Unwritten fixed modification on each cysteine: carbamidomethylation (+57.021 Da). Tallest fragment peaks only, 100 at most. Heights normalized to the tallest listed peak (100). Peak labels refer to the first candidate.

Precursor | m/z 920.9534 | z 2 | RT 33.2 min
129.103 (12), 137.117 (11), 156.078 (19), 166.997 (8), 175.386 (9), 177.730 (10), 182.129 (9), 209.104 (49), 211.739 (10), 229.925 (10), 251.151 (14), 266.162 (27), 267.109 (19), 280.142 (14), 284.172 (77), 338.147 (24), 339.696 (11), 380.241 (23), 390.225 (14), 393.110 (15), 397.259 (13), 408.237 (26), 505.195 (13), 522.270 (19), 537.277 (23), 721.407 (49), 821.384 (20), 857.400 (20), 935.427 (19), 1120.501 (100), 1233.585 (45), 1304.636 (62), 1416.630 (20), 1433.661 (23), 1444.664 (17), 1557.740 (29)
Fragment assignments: 284.17 y2 +HK; 397.26 y3 +L; 935.43 y7; 1120.50 y9 +GQ; 1233.59 y10 +L; 1304.64 y11 +A; 1433.66 y12 +E; 821.38 y14++ +AH; 408.24 b4; 537.28 b5 +E; 721.41 b7 +AL; 1444.66 b13; 1557.74 b14 +L; 129.10 y1-H2O; 266.16 y2-H2O; 1416.63 y12-NH3; 182.13 b2-H2O; 390.23 b4-H2O; 380.24 a4; 209.10 int. AH; 251.15 int. LH; 267.11 int. HE; 280.14 int. AAH; 338.15 int. AHE; 505.20 int. CCAL
Call: KAAHEALGQFCCALHK
Match confidence: 99%
Error: +2.7 ppm; Explained intensity: 84%; Bond coverage: 8 of 15; Source protein: Importin-4 (IPO4, Q8TEX9); Protein positions: 715-730; Taxon: Homo sapiens; Precursor neutral mass: 1839.892 Da

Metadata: Taxon: Homo sapiens. Conditions of this sample: material: cultured colon cancer cells; method: Q Exactive LC-MS/MS. enzyme=trypsin. Fragmentation technique: HCD.